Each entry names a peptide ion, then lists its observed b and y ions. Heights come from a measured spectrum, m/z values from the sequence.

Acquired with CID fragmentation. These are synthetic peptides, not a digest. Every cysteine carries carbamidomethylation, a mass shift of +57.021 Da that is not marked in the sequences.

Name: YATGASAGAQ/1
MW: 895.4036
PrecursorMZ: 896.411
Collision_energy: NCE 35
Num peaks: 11
346.172 36 y4
433.204 214 y5
464.214 36 b5
504.241 54 y6
551.246 125 b6
561.263 107 y7
622.283 268 b7
662.310 446 y8
679.305 214 b8
733.348 89 y9
750.342 999 b9

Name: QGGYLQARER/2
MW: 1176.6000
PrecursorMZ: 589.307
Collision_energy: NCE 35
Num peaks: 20
175.119 387 y1
186.087 20 b2
243.109 41 b3
304.162 184 y2
386.725 61 y6 2+
406.172 41 b4
437.730 20 b8 2+
460.263 61 y3
468.257 102 y7 2+
496.767 285 y8 2+
502.251 408 b9 2+
519.256 163 b5
525.278 204 y9 2+
531.300 184 y4
647.315 20 b6
659.358 41 y5
772.442 61 y6
874.453 143 b8
935.506 61 y7
1003.496 999 b9

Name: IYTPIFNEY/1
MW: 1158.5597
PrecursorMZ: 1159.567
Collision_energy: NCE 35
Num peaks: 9
572.235 150 y4
588.339 50 b5
685.319 30 y5
735.408 170 b6
782.372 999 y6
849.451 170 b7
883.420 280 y7
978.493 300 b8
1046.483 110 y8

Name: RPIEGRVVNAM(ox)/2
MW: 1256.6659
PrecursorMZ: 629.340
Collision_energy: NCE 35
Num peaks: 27
237.090 67 y2
254.161 44 b2
277.158 44 b5 2+
351.133 44 y3
355.209 89 b6 2+
367.245 89 b3
381.700 44 y7 2+
404.743 44 b7 2+
446.221 44 y8 2+
450.202 67 y4
454.277 133 b8 2+
496.288 621 b4
502.763 311 y9 2+
511.299 289 b9 2+
546.817 999 b10 2+
549.270 67 y5
551.290 111 y10 2+
553.309 111 b5
705.371 22 y6
709.410 44 b6
762.393 444 y7
808.479 22 b7
891.435 133 y8
1004.519 155 y9
1021.590 22 b9
1092.627 333 b10
1101.572 355 y10